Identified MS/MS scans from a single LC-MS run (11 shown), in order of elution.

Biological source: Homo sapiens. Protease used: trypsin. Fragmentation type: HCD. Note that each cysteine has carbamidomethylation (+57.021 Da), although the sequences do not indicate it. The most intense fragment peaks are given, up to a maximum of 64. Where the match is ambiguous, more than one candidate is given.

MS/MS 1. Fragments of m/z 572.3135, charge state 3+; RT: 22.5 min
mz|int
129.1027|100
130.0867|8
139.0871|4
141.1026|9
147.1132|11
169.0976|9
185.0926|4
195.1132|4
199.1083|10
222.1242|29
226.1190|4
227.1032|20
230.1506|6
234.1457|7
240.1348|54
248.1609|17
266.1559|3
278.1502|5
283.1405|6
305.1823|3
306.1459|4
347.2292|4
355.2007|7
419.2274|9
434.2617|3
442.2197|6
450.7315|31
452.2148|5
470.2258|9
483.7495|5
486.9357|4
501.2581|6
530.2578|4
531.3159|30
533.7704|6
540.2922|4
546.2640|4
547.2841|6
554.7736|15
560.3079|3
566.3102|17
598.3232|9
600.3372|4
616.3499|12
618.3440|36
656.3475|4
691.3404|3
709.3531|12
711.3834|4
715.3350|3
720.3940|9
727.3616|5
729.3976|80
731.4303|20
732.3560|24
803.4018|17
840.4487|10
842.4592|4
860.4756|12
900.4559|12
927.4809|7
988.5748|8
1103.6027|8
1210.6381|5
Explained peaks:
m/z 147.1132: y1
m/z 248.1609: y2
m/z 347.2292: y3
m/z 434.2617: y4
m/z 531.3159: y5
m/z 618.3440: y6
m/z 731.4303: y7
m/z 860.4756: y8
m/z 988.5748: y9
m/z 1103.6027: y10
m/z 616.3499: y11++
m/z 729.3976: y13++
m/z 355.2007: b3
m/z 727.3616: b6
m/z 129.1027: y1-H2O
m/z 130.0867: y1-NH3
m/z 600.3372: y6-H2O
m/z 842.4592: y8-H2O
m/z 720.3940: y13-H2O++
m/z 240.1348: b2-H2O
m/z 169.0976: b3-H2O++
m/z 709.3531: b6-H2O
m/z 419.2274: b7-H2O++
m/z 483.7495: b8-H2O++
m/z 540.2922: b9-H2O++
m/z 230.1506: a2
m/z 566.3102: parent-H2O+++
m/z 185.0926: SP internal
m/z 199.1083: PE-CO internal
m/z 227.1032: PE internal
m/z 470.2258: PEKD internal
m/z 598.3232: PEKDK internal
Leading candidate: EKPEKDKEISPSVTK (firm, 99%)
Share of listed intensity explained: 68%
Order not fixed by the main ion series: E1-K2

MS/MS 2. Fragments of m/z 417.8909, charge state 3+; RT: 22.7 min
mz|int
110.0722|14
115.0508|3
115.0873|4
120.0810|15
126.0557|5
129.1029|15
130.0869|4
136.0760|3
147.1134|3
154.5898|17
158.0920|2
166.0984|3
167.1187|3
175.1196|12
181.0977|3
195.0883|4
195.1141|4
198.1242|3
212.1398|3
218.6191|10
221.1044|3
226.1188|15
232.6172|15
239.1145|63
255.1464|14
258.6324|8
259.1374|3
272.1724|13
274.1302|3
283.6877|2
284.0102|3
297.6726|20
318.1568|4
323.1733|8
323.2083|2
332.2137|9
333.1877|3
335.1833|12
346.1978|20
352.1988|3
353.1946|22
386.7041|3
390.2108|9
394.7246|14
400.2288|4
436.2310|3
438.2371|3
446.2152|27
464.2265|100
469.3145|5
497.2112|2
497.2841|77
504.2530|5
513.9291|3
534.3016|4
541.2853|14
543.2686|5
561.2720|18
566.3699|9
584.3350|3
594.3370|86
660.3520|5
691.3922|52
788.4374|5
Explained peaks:
m/z 175.1196: y1
m/z 272.1724: y2
m/z 400.2288: y3
m/z 497.2841: y4
m/z 594.3370: y5
m/z 297.6726: y5++
m/z 691.3922: y6
m/z 346.1978: y6++
m/z 788.4374: y7
m/z 394.7246: y7++
m/z 239.1145: b2
m/z 464.2265: b4
m/z 232.6172: b4++
m/z 158.0920: y1-NH3
m/z 255.1464: y2-NH3
m/z 221.1044: b2-H2O
m/z 318.1568: b3-H2O
m/z 446.2152: b4-H2O
m/z 543.2686: b5-H2O
m/z 436.2310: a4
m/z 167.1187: PP-CO internal
m/z 195.1141: PP internal
m/z 198.1242: PQ-CO internal
m/z 226.1188: PQ internal
m/z 323.1733: PQP internal
m/z 110.0722: imm. H
Leading candidate: HTPQPPPPQPR (firm, 99%)
Share of listed intensity explained: 70%
Order not fixed by the main ion series: H1-T2, P3-Q4

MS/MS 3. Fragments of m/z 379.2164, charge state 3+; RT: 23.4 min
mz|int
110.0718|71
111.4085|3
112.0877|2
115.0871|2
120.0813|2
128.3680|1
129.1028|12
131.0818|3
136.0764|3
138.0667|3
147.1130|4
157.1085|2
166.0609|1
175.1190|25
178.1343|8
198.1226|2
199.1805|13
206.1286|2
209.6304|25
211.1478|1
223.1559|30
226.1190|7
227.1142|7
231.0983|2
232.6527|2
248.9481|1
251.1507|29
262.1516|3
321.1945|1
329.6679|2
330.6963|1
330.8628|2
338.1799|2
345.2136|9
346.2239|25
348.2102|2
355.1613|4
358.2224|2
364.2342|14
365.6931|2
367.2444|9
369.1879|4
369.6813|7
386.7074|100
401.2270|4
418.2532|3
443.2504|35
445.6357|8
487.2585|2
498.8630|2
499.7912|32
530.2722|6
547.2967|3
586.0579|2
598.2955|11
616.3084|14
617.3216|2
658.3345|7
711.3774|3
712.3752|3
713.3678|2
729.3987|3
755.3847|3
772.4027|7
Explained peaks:
m/z 175.1190: y1
m/z 418.2532: y3
m/z 209.6304: y3++
m/z 547.2967: y4
m/z 338.1799: y5++
m/z 772.4027: y6
m/z 386.7074: y6++
m/z 443.2504: y7++
m/z 499.7912: y8++
m/z 251.1507: b2
m/z 364.2342: b3
m/z 157.1085: y1-H2O
m/z 401.2270: y3-NH3
m/z 530.2722: y4-NH3
m/z 658.3345: y5-NH3
m/z 329.6679: y5-NH3++
m/z 755.3847: y6-NH3
m/z 346.2239: b3-H2O
m/z 223.1559: a2
m/z 198.1226: PQ-CO internal
m/z 226.1190: PQ internal
m/z 355.1613: PQE internal
m/z 598.2955: PQESR internal
m/z 110.0718: imm. H
m/z 112.0877: imm. R-NH3
Leading candidate: HLIPQESRR (firm, 99%)
Share of listed intensity explained: 75%
Order not fixed by the main ion series: S7-R8

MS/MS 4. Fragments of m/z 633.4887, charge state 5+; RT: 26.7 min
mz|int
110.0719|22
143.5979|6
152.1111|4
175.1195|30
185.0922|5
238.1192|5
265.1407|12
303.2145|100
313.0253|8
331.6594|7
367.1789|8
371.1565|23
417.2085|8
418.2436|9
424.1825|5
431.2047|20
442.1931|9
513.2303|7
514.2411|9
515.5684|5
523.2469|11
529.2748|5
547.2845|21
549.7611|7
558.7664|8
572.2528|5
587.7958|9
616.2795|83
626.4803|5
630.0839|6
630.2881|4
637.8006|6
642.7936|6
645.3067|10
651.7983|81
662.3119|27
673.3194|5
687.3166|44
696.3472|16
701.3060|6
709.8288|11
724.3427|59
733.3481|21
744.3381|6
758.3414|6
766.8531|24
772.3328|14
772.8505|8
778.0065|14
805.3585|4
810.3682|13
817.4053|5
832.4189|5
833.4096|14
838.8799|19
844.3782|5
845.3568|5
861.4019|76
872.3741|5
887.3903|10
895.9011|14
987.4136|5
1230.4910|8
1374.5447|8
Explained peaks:
m/z 175.1195: y1
m/z 303.2145: y2
m/z 152.1111: y2++
m/z 418.2436: y3
m/z 547.2845: y4
m/z 662.3119: y5
m/z 331.6594: y5++
m/z 733.3481: y6
m/z 367.1789: y6++
m/z 832.4189: y7
m/z 587.7958: y10++
m/z 645.3067: y11++
m/z 709.8288: y12++
m/z 766.8531: y13++
m/z 810.3682: y14++
m/z 838.8799: y15++
m/z 895.9011: y16++
m/z 724.3427: b6
m/z 861.4019: b7
m/z 431.2047: b7++
m/z 523.2469: b9++
m/z 558.7664: b10++
m/z 616.2795: b11++
m/z 651.7983: b12++
m/z 687.3166: b13++
m/z 744.3381: b14++
m/z 772.8505: b15++
m/z 515.5684: b15+++
m/z 778.0065: b22+++
m/z 143.5979: y2-NH3++
m/z 529.2748: y4-H2O
m/z 265.1407: y4-H2O++
m/z 758.3414: y13-NH3++
m/z 887.3903: y16-NH3++
m/z 844.3782: b7-NH3
m/z 514.2411: b9-H2O++
m/z 549.7611: b10-H2O++
m/z 642.7936: b12-H2O++
m/z 696.3472: a6
m/z 833.4096: a7
m/z 630.0839: parent-NH3^5
m/z 185.0922: PS internal
m/z 371.1565: PSAD internal
m/z 442.1931: PSADA internal
m/z 513.2303: PSADAA internal
m/z 110.0719: imm. H
m/z 630.2881: parent-NH3^5 isotope
Leading candidate: RDFYAAHPSADAANGSNEDRGEVADEDKR (firm, 99%)
Share of listed intensity explained: 90%
Order not fixed by the main ion series: R1-A6, P8-S9, R20-E22

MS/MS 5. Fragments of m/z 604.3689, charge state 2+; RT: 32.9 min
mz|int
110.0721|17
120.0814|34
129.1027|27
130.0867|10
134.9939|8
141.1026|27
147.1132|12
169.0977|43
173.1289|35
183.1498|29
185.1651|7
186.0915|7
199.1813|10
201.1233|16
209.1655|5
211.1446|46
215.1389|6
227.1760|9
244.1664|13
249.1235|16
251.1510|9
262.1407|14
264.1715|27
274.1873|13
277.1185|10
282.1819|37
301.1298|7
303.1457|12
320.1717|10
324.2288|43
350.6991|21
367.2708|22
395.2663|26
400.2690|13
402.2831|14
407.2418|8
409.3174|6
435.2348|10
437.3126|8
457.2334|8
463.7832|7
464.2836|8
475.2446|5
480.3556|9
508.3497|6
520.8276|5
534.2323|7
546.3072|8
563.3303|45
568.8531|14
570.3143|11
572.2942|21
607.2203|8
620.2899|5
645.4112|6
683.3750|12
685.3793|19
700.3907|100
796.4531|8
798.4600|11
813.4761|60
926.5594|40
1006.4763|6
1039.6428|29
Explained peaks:
m/z 147.1132: y1
m/z 244.1664: y2
m/z 400.2690: y3
m/z 563.3303: y4
m/z 700.3907: y5
m/z 350.6991: y5++
m/z 813.4761: y6
m/z 407.2418: y6++
m/z 926.5594: y7
m/z 463.7832: y7++
m/z 1039.6428: y8
m/z 568.8531: y9++
m/z 169.0977: b2
m/z 282.1819: b3
m/z 395.2663: b4
m/z 508.3497: b5
m/z 645.4112: b6
m/z 129.1027: y1-H2O
m/z 130.0867: y1-NH3
m/z 546.3072: y4-NH3
m/z 796.4531: y6-NH3
m/z 264.1715: b3-H2O
m/z 141.1026: a2
m/z 367.2708: a4
m/z 480.3556: a5
m/z 183.1498: PL-CO internal
m/z 199.1813: LL-CO internal
m/z 211.1446: PL internal
m/z 227.1760: LL internal
m/z 251.1510: LH internal
m/z 301.1298: HY internal
m/z 320.1717: YR internal
m/z 324.2288: PLL internal
m/z 437.3126: PLLL internal
m/z 457.2334: HYR internal
m/z 570.3143: LHYR internal
m/z 110.0721: imm. H
m/z 464.2836: y7++ isotope
Leading candidate: APLLLHYRPK (firm, 99%)
Share of listed intensity explained: 73%
Order not fixed by the main ion series: none

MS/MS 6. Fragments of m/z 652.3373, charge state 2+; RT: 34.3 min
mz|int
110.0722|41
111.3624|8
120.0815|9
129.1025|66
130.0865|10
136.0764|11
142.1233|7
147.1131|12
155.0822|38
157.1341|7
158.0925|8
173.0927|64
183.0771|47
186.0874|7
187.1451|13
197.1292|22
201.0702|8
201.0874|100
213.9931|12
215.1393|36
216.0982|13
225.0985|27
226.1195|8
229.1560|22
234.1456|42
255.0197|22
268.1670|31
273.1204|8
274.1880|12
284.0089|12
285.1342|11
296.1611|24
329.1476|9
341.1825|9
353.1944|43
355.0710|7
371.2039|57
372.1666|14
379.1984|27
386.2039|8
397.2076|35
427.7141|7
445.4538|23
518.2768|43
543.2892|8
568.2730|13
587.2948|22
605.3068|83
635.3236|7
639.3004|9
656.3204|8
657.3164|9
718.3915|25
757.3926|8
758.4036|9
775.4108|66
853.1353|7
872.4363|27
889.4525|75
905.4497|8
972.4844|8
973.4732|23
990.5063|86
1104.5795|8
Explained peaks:
m/z 147.1131: y1
m/z 234.1456: y2
m/z 371.2039: y3
m/z 518.2768: y4
m/z 605.3068: y5
m/z 718.3915: y6
m/z 775.4108: y7
m/z 889.4525: y8
m/z 990.5063: y9
m/z 201.0874: b2
m/z 129.1025: y1-H2O
m/z 130.0865: y1-NH3
m/z 353.1944: y3-H2O
m/z 587.2948: y5-H2O
m/z 757.3926: y7-H2O
m/z 872.4363: y8-NH3
m/z 972.4844: y9-H2O
m/z 973.4732: y9-NH3
m/z 543.2892: y10-H2O++
m/z 183.0771: b2-H2O
m/z 296.1611: b3-H2O
m/z 397.2076: b4-H2O
m/z 568.2730: b6-H2O
m/z 173.0927: a2
m/z 187.1451: LT-CO internal
m/z 197.1292: LT-H2O internal
m/z 215.1393: LT internal
m/z 216.0982: TN internal
m/z 225.0985: HS internal
m/z 273.1204: TNG internal
m/z 285.1342: FH internal
m/z 372.1666: SFH internal
m/z 386.2039: LTNG internal
m/z 110.0722: imm. H
m/z 120.0815: imm. F
Leading candidate: EALTNGLSFHSK (firm, 99%)
Share of listed intensity explained: 76%
Order not fixed by the main ion series: E1-A2

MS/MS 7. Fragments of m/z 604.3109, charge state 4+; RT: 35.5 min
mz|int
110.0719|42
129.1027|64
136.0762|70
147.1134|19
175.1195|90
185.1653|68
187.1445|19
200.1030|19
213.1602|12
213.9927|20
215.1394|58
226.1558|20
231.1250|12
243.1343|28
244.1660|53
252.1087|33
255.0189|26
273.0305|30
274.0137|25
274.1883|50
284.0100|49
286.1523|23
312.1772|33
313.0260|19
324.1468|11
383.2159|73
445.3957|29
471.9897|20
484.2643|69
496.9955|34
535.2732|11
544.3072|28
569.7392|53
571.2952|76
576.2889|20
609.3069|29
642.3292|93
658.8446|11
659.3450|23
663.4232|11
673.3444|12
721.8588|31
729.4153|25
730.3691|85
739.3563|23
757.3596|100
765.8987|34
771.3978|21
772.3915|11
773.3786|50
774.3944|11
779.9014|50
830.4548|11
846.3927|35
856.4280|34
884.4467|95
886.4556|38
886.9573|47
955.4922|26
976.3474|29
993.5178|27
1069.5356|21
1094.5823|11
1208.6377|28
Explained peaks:
m/z 175.1195: y1
m/z 312.1772: y2
m/z 383.2159: y3
m/z 484.2643: y4
m/z 571.2952: y5
m/z 286.1523: y5++
m/z 642.3292: y6
m/z 757.3596: y7
m/z 856.4280: y8
m/z 955.4922: y9
m/z 1069.5356: y10
m/z 535.2732: y10++
m/z 765.8987: y14++
m/z 243.1343: b2
m/z 884.4467: b7
m/z 1094.5823: b9
m/z 1208.6377: b10
m/z 673.3444: b11++
m/z 730.3691: b12++
m/z 779.9014: b13++
m/z 886.9573: b15++
m/z 739.3563: y7-H2O
m/z 721.8588: b12-NH3++
m/z 771.3978: b13-NH3++
m/z 215.1394: a2
m/z 252.1087: NH internal
m/z 576.2889: PLNHN internal
m/z 110.0719: imm. H
Leading candidate: LELREENPLNHNVVDASTAHR (firm, 99%)
Share of listed intensity explained: 54%
Order not fixed by the main ion series: L1-E2, L3-N7, P8-L9

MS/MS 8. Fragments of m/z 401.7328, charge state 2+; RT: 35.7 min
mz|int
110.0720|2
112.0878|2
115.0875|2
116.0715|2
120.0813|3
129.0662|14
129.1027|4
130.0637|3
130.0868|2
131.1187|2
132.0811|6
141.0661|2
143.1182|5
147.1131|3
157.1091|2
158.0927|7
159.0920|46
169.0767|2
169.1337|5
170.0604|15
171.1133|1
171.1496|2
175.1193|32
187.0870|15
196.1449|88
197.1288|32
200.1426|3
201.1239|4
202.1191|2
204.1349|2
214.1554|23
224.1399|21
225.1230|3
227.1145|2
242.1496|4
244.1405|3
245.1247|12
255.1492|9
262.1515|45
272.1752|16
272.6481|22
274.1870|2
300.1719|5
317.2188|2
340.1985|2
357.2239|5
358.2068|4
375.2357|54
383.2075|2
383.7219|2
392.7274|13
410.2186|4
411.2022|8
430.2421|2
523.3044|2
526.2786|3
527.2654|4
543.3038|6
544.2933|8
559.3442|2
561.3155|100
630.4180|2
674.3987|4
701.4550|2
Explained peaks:
m/z 175.1193: y1
m/z 262.1515: y2
m/z 375.2357: y3
m/z 561.3155: y4
m/z 674.3987: y5
m/z 242.1496: b2
m/z 157.1091: y1-H2O
m/z 158.0927: y1-NH3
m/z 244.1405: y2-H2O
m/z 245.1247: y2-NH3
m/z 357.2239: y3-H2O
m/z 358.2068: y3-NH3
m/z 543.3038: y4-H2O
m/z 544.2933: y4-NH3
m/z 272.6481: y4-NH3++
m/z 224.1399: b2-H2O
m/z 225.1230: b2-NH3
m/z 410.2186: b3-H2O
m/z 411.2022: b3-NH3
m/z 523.3044: b4-H2O
m/z 214.1554: a2
m/z 392.7274: parent-H2O++
m/z 201.1239: LS internal
m/z 272.1752: IW-CO internal
m/z 300.1719: IW internal
m/z 112.0878: imm. R-NH3
m/z 159.0920: imm. W
Leading candidate: QIWLSR (good, 95%); QLWISR (speculative, 5%)
Leucine and isoleucine cannot be told apart here.
Share of listed intensity explained: 64%
Order not fixed by the main ion series: none

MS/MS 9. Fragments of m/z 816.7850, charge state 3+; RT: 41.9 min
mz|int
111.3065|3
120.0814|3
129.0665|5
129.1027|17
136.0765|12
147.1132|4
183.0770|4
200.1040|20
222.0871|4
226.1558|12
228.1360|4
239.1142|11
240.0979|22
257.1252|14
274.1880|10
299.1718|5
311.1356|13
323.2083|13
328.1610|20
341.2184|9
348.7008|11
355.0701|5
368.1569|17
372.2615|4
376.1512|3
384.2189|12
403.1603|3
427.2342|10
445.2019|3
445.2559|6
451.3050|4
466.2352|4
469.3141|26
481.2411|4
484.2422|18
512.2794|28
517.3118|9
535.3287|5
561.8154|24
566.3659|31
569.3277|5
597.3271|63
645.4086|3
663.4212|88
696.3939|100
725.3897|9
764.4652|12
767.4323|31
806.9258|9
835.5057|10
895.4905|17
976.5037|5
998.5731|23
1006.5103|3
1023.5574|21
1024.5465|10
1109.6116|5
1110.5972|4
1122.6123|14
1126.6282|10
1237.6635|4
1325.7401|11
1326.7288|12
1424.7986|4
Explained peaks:
m/z 147.1132: y1
m/z 372.2615: y3
m/z 469.3141: y4
m/z 566.3659: y5
m/z 663.4212: y6
m/z 764.4652: y7
m/z 835.5057: y8
m/z 998.5731: y9
m/z 1126.6282: y10
m/z 1424.7986: y13
m/z 1024.5465: b9
m/z 129.1027: y1-H2O
m/z 451.3050: y4-H2O
m/z 1109.6116: y10-NH3
m/z 1237.6635: y11-NH3
m/z 299.1718: VAQ internal
m/z 323.2083: PPK internal
m/z 328.1610: AQQ internal
m/z 341.2184: QLV internal
m/z 427.2342: VAQQ internal
m/z 517.3118: PPPPK internal
m/z 136.0765: imm. Y
Leading candidate: [Acetyl]-INSQLVAQQVAQQYATPPPPKK (firm, 99%)
Share of listed intensity explained: 36%
Order not fixed by the main ion series: I1-Q9, V10-Q12, P20-K21

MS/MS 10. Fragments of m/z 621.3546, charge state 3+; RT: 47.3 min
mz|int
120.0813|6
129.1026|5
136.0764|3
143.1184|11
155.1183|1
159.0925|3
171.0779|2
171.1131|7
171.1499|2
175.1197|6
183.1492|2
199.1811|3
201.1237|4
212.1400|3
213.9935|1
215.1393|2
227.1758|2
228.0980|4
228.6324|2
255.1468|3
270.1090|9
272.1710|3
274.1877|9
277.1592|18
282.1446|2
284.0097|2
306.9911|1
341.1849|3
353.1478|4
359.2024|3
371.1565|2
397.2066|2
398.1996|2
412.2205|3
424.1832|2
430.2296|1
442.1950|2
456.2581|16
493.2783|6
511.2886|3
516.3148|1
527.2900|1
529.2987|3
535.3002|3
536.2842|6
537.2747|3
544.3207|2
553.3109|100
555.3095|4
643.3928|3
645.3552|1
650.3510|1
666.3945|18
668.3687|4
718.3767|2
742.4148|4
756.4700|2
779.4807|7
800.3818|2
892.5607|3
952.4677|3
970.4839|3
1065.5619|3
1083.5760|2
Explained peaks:
m/z 175.1197: y1
m/z 272.1710: y2
m/z 359.2024: y3
m/z 456.2581: y4
m/z 228.6324: y4++
m/z 553.3109: y5
m/z 277.1592: y5++
m/z 666.3945: y6
m/z 779.4807: y7
m/z 892.5607: y8
m/z 171.1131: b2
m/z 529.2987: b6
m/z 970.4839: b11
m/z 1083.5760: b12
m/z 255.1468: y2-NH3
m/z 535.3002: y5-H2O
m/z 536.2842: y5-NH3
m/z 341.1849: b4-H2O
m/z 398.1996: b5-H2O
m/z 511.2886: b6-H2O
m/z 952.4677: b11-H2O
m/z 1065.5619: b12-H2O
m/z 143.1184: a2
m/z 199.1811: LL-CO internal
m/z 201.1237: VT internal
m/z 227.1758: LL internal
m/z 270.1090: PGD internal
m/z 282.1446: PPS internal
m/z 371.1565: PGDT internal
m/z 442.1950: PGDTA internal
Leading candidate: AVTSGLPGDTALLLPPSPR (firm, 99%)
Share of listed intensity explained: 72%
Order not fixed by the main ion series: A1-V2, T3-L6, P7-A11

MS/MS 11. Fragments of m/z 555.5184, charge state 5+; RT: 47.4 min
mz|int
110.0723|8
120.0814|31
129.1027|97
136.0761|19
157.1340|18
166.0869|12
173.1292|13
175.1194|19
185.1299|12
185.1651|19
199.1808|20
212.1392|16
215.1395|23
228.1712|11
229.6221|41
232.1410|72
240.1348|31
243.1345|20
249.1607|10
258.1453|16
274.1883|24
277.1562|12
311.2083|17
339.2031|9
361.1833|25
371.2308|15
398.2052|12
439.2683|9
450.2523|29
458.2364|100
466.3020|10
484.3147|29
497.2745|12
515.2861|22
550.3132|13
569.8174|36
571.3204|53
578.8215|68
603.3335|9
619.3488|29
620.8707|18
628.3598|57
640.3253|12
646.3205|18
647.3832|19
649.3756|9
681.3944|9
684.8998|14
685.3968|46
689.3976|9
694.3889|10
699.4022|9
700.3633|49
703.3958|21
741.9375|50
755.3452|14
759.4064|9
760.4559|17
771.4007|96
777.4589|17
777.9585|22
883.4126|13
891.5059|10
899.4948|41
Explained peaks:
m/z 175.1194: y1
m/z 232.1410: y2
m/z 361.1833: y3
m/z 458.2364: y4
m/z 229.6221: y4++
m/z 571.3204: y5
m/z 700.3633: y6
m/z 771.4007: y7
m/z 899.4948: y8
m/z 450.2523: y8++
m/z 550.3132: y10++
m/z 578.8215: y11++
m/z 628.3598: y12++
m/z 684.8998: y13++
m/z 243.1345: b2
m/z 371.2308: b3
m/z 484.3147: b4
m/z 647.3832: b5
m/z 760.4559: b6
m/z 891.5059: b7
m/z 603.3335: b10++
m/z 703.3958: b12++
m/z 277.1562: y5-H2O++
m/z 569.8174: y11-H2O++
m/z 619.3488: y12-H2O++
m/z 466.3020: b4-H2O
m/z 694.3889: b12-H2O++
m/z 215.1395: a2
m/z 228.1712: VK internal
m/z 240.1348: EK-H2O internal
m/z 258.1453: EK internal
m/z 136.0761: imm. Y
Leading candidate: IEKIYIMKADTVIVGTVKAELPEGR (firm, 99%)
Share of listed intensity explained: 62%
Order not fixed by the main ion series: I1-E2, K8-D10, T11-V12, T16-V17